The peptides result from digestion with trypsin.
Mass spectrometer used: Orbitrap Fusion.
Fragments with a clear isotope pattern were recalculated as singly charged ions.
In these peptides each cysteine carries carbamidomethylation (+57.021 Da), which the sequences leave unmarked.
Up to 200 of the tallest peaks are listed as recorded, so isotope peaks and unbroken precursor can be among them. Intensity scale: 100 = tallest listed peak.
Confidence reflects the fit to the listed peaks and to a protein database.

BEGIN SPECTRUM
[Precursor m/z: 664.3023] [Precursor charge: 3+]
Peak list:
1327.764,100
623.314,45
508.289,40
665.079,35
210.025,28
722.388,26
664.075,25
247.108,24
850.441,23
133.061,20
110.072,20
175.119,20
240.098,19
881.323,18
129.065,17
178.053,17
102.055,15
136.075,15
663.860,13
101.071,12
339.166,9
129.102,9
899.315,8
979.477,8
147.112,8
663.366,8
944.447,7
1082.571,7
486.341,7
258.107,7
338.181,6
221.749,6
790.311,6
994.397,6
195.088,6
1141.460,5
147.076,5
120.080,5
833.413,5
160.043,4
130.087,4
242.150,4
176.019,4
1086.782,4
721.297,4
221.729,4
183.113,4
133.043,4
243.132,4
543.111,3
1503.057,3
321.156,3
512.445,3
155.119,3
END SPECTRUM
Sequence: EQGTHEGCIEQVDGLYR
Certainty: very strong, 99%
Alternative assignments: -
Modified residues: only the fixed ones
Elemental formula: C82H127N25O31S
Calculated monoisotopic mass: 1989.8851 Da
Bond coverage: 9 of 16
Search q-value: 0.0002
Measured neutral mass: 1989.885 Da
Order taken from the database: E1-Q2, G3-C8, G14-L15
What each peak is:
- 175.119: y1
- 338.181: y2
- 508.289: y4
- 623.314: y5
- 722.388: y6
- 850.441: y7
- 979.477: y8
- 258.107: b2
- 899.315: b8
- 1141.460: b10
- 321.156: y2-NH3
- 833.413: y7-NH3
- 240.098: b2-H2O
- 721.297: b7-H2O
- 881.323: b8-H2O
- 994.397: b9-H2O
- 102.055: a1
- 243.132: internal IE
- 101.071: imm. Q
- 110.072: imm. H
- 133.043: imm. C(cam)
- 136.075: imm. Y